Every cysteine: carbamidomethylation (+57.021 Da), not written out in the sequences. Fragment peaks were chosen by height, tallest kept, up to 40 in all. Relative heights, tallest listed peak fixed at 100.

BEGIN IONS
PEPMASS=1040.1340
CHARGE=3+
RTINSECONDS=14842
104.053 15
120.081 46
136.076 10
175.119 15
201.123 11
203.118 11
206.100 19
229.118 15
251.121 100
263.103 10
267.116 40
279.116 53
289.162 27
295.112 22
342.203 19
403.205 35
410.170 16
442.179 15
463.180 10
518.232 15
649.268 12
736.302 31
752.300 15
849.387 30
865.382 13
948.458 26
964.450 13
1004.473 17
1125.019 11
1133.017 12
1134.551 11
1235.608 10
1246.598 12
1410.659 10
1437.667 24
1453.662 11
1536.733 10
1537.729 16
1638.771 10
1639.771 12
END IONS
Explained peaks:
y1	175.119
y2	289.162
y3	403.205
y4	518.232
y5	649.268
y6	736.302
y7	849.387
y8	948.458
y10	1134.551
y11	1235.608
y13	1437.667
y14	1536.733
y20(2+)	1125.019
b2	295.112
b3	442.179
a2	267.116
int LS	201.123
int FD	263.103
int FFD	410.170
int FDAE	463.180
imm. M	104.053
imm. F	120.081
y14 isotope	1537.729
Suggested sequence: M(+15.99)FFDAELSQMQTHVSDTSVVLSMDNNR (prob. 75%); alternatively MFFDAELSQM(+15.99)QTHVSDTSVVLSMDNNR (prob. 20%)
Localization is not certain.
Source protein: Keratin, type II cytoskeletal 5 (KRT5, P13647)
Residues: 305-331
Protein's organism: Homo sapiens
Precursor neutral mass: 3117.380 Da

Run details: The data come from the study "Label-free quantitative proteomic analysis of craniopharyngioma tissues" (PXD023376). Sample species: Homo sapiens. Conditions of this sample: material: tumor tissue; clinical group: adamantinomatous craniopharyngioma. Digestion protease: trypsin. The mass spectrometer used was Q Exactive Plus, with HCD as the fragmentation method.